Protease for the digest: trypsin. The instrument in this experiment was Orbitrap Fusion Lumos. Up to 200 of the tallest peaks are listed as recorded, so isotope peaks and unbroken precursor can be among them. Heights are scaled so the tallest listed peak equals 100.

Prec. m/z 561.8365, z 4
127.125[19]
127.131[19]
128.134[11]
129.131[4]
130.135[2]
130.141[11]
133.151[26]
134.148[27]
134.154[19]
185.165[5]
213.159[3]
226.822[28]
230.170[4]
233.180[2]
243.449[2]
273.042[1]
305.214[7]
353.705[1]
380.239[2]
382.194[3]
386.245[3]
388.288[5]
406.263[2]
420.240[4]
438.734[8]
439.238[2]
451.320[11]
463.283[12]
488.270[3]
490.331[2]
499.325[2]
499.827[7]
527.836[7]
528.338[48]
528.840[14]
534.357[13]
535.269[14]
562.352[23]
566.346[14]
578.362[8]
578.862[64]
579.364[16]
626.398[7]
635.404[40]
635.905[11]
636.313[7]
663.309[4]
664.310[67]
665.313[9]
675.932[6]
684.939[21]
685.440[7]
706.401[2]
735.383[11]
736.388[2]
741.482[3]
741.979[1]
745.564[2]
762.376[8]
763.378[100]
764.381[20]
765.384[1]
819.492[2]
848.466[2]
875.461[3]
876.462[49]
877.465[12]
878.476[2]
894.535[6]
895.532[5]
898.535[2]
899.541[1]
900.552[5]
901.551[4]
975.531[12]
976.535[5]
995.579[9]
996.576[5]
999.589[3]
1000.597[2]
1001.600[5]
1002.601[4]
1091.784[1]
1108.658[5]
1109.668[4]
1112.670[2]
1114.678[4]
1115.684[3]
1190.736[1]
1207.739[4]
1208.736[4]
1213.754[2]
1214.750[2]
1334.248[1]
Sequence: [+304.2071]-DDEVIVLTGK[+304.2071]DK[+304.2071], probability 99%
Modified residues: a TMTpro tag on the N-terminus, a TMTpro tag on K10 and a TMTpro tag on K12 | Elemental formula: C81[13C]21H173N17[15N]6O31 | Backbone bonds with an ion: 11 of 11 | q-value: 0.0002 | Order taken from the database: none
Explained peaks:
mz,ion
127.125,tag reporter
127.131,tag reporter
128.134,tag reporter
129.131,tag reporter
130.135,tag reporter
130.141,tag reporter
133.151,tag reporter
134.148,tag reporter
134.154,tag reporter
185.165,int(VI-CO)
213.159,int(VI)
305.214,cleaved tag
386.245,y(5)^3+
420.240,b(1)
451.320,y(1)
490.331,int(GK[+304.2071])
499.827,y(3)^2+
528.338,y(4)^2+
528.840,y(4)^2+ M+1
535.269,b(2)
566.346,y(2)
578.862,y(5)^2+
579.364,y(5)^2+ M+1
626.398,y(6)-H2O^2+
635.404,y(6)^2+
635.905,y(6)^2+ M+1
636.313,a(3)
664.310,b(3)
665.313,b(3) M+1
675.932,y(7)-H2O^2+
684.939,y(7)^2+
685.440,y(7)^2+ M+1
706.401,int(TGK[+304.2071]D)
735.383,a(4)
736.388,a(4) M+1
741.482,y(8)^2+
741.979,y(8)^2+ M+1
763.378,b(4)
764.381,b(4) M+1
765.384,b(4) M+2
848.466,a(5)
876.462,b(5)
877.465,b(5) M+1
878.476,b(5) M+2
975.531,b(6)
976.535,b(6) M+1